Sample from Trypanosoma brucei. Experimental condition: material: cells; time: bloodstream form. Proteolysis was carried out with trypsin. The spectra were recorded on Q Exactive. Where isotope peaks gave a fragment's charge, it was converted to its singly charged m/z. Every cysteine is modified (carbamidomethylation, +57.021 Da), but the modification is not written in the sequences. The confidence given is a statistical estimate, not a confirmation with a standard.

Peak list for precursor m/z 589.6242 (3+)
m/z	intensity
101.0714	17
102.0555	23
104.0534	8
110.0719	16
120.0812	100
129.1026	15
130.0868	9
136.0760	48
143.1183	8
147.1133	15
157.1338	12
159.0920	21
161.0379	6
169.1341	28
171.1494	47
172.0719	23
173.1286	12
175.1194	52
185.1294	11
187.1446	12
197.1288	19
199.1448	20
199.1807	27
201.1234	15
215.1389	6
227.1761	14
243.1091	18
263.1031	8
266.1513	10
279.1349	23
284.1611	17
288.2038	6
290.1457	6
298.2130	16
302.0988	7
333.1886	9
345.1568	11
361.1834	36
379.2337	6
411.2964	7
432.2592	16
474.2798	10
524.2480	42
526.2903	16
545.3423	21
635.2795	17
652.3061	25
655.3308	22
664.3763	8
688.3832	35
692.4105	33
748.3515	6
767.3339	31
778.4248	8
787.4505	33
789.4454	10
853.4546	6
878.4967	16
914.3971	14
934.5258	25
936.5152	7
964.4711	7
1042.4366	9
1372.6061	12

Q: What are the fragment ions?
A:
  101.07 Imm-Q
  102.06 Imm-E
  120.08 Imm-F
  136.08 Imm-Y
  171.15 a2
  175.12 y1
  199.14 b2
  266.15 int(PVS-H2O)
  284.16 int(PVS)
  290.15 y2
  361.18 y3
  524.25 y4
  526.29 int(PVSLE)
  635.28 y5-NH3
  652.31 y5
  655.33 int(PVSLEE)
  767.33 y6
  914.40 y7
  1372.61 y11

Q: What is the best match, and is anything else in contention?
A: VVPVSLEEFDQYADR (99%)

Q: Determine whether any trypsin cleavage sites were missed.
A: None were missed.

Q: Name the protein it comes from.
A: Uncharacterized protein (Tb11.01.1720, Q383T3), residues 100 to 114.

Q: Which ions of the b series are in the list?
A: b2.

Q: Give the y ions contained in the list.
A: y1, y2, y3, y4, y5, y6, y7 and y11.